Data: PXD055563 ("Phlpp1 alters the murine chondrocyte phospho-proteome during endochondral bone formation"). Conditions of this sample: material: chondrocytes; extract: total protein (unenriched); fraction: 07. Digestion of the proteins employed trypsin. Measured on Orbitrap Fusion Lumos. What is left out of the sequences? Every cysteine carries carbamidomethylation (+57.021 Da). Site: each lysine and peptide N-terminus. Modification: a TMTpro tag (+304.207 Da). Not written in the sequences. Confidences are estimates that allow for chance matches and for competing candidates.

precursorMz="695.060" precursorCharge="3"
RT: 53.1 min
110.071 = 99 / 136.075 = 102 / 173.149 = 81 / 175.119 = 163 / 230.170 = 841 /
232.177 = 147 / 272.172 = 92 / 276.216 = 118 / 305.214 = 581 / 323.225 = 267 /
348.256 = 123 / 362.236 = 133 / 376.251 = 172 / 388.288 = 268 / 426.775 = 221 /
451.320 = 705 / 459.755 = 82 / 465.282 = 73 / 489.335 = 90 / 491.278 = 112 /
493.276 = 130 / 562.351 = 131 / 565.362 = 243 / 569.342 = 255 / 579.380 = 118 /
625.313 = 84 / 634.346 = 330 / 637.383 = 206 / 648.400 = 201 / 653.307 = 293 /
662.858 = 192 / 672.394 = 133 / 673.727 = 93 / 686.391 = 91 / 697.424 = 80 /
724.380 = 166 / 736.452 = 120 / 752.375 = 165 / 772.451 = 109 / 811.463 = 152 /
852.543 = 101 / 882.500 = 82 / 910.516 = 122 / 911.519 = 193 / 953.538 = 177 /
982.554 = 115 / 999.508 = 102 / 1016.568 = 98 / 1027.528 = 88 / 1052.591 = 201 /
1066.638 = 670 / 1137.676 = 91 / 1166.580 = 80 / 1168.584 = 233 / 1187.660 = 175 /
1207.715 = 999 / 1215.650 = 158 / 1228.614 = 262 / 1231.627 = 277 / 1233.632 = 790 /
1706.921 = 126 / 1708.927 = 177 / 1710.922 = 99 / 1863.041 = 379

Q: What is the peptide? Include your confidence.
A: KDVDAAYM[+15.9949]NK
Assignment confidence: 0.99
Could also be: -

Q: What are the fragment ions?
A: 451.32 y1 +K, 565.36 y2 +N, 1231.63 y8, 852.54 b2 +KD, 426.78 b2++, 1066.64 b4 +VD, 1137.68 b5 +A, 569.34 b5++, 686.39 b7++ +AY, 648.40 y3-CH4SO, 811.46 y4-CH4SO, 882.50 y5-CH4SO, 953.54 y6-CH4SO, 673.73 precursor-CH4SO+++, 136.08 imm. Y, 305.21 whole tag
Probable co-eluting peptide: GMCVGEK (2+), giving 493.28 b2, 637.38 y3, 653.31 b3, 736.45 y4, 752.38 b4, 1027.53 y6